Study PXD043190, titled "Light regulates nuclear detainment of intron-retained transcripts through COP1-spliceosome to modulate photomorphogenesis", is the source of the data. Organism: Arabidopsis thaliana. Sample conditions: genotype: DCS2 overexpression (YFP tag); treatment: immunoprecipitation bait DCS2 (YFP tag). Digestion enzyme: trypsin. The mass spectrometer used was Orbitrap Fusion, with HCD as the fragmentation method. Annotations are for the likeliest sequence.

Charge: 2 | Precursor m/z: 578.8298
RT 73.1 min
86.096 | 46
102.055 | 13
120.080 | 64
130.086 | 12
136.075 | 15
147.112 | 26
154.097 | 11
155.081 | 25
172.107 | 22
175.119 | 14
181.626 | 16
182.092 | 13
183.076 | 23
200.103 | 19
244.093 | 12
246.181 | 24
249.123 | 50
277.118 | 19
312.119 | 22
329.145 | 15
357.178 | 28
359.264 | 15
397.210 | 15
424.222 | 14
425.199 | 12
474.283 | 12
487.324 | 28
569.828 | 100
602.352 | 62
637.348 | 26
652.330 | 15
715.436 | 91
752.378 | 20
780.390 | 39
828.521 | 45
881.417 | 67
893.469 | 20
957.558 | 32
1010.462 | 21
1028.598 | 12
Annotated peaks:
147.11  y1 +K
246.18  y2 +V
359.26  y3 +L
487.32  y4 +Q
602.35  y5 +D
715.44  y6 +I
828.52  y7 +I
957.56  y8 +E
1028.60  y9 +A
200.10  b2 +QA
329.15  b3 +E
130.09  y1-NH3
182.09  b2-H2O
183.08  b2-NH3
312.12  b3-NH3
424.22  b4-H2O
425.20  b4-NH3
652.33  b6-H2O
780.39  b7-H2O
893.47  b8-H2O
172.11  a2
569.83  p-H2O 2+
244.09  int. DQ
357.18  int. IDQ
86.10  immonium L/I
102.06  immonium E
Match: QAEIIDQLVK
Confidence: very strong, 99%
Calculated mass: 1155.6499 Da
Mass error: -4.2 ppm
Explained intensity: 67%
Bonds covered: 9 of 9
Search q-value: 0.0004